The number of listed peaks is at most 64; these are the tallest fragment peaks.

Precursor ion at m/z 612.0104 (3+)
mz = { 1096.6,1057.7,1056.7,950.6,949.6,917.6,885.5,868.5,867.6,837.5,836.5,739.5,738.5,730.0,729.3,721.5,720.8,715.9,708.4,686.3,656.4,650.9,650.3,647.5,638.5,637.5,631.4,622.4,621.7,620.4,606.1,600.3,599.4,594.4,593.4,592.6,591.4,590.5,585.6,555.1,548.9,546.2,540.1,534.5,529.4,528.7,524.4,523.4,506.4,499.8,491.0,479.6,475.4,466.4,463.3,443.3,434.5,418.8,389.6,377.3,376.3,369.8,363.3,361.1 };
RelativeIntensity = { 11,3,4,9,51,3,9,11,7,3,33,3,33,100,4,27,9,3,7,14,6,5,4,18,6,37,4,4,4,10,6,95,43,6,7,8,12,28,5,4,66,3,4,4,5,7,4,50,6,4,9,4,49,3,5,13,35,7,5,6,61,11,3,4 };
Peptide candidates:
- [+229.1629]-YISDQLFTNFK[+229.1629] (99%)
Mods: a TMT 6/10/11-plex tag on the N-terminus and a TMT 6/10/11-plex tag on K11
Formula: C81[13C]8H134N16[15N]2O23
Theoretical neutral mass: 1833.0078 Da
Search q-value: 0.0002
Protein match: Dynamin-binding protein (DNMBP, Q6XZF7)
Taxon: Homo sapiens
Fragment matches: 369.8 y4(2+); 376.3 y1; 377.3 y1 13C; 418.8 b5(2+); 443.3 y5(2+); 475.4 b6(2+); 491.0 y6-H2O(2+); 499.8 y6(2+); 523.4 y2; 524.4 y2 13C; 548.9 b7(2+); 590.5 b8-H2O(2+); 599.4 b8(2+); 620.4 y3-NH3; 637.5 y3; 638.5 y3 13C; 647.5 b9-H2O(2+); 708.4 b4; 721.5 y10(2+) or y4-NH3; 730.0 b10(2+); 738.5 y4; 739.5 y4 13C; 836.5 b5; 837.5 b5 13C; 867.6 y5-H2O; 868.5 y5-NH3; 885.5 y5; 949.6 b6; 950.6 b6 13C; 1096.6 b7

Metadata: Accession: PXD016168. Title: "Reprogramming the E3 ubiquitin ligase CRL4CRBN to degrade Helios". The specimen is from Homo sapiens. Conditions of this sample: run type: fraction series; strain: Jurkat; material: cells; health: T-cell acute lymphoblastic leukemia cell line; time: 4 hours; tmt channels: vehicle (DMSO) x3, ALV1 1 µM, ALV2 1 µM; fraction: 24. The proteins had been digested by trypsin. The instrument was Orbitrap Fusion Lumos, and the fragmentation method was CID. Expect fragment mass errors of up to 0.5 m/z.